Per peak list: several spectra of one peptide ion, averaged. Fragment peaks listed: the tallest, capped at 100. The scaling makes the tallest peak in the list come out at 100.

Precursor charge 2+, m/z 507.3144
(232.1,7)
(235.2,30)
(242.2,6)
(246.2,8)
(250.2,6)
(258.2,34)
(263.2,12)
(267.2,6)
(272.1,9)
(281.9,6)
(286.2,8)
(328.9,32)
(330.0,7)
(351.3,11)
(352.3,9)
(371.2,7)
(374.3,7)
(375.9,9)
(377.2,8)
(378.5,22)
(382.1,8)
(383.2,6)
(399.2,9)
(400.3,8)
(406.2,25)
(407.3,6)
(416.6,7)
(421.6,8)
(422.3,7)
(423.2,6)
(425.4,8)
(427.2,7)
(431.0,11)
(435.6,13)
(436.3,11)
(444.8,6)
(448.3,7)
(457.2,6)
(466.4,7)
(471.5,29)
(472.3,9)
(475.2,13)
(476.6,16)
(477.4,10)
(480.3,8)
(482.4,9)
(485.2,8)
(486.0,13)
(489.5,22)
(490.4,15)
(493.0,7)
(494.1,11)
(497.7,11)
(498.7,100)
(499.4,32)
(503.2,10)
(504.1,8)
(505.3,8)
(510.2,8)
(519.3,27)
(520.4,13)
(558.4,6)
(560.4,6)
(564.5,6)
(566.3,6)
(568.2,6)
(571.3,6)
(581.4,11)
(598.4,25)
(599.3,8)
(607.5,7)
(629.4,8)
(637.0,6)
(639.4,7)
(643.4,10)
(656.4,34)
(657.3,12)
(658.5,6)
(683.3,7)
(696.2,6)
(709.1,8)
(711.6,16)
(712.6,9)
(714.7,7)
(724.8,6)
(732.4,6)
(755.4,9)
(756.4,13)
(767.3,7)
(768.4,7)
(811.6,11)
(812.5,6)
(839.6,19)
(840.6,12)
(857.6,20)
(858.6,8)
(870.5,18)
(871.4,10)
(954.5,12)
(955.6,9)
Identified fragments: b2 = 258.2; y2-NH3 = 286.2; y3-NH3 = 399.2; prec-H2O(2+) = 498.7; b4 = 499.4; b5-NH3 = 581.4; b5 = 598.4; b5 iso1 = 599.3; y5 = 643.4; b6 = 711.6; b6 iso1 = 712.6; y6 = 756.4; b7 = 839.6; b7 iso1 = 840.6; y7 = 857.6; y7 iso1 = 858.6
Rank 1: RTIQVLQR, 0.99
Modified residues: none; Formula: C43H80N16O12; Explained intensity: 28%; Cleavages seen: 7 of 7; Protein's organism: Escherichia coli; Order taken from the database: none

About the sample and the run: Source organism: Escherichia coli. Fragmented by HCD. The fragment scans are low resolution (about ±0.5 m/z).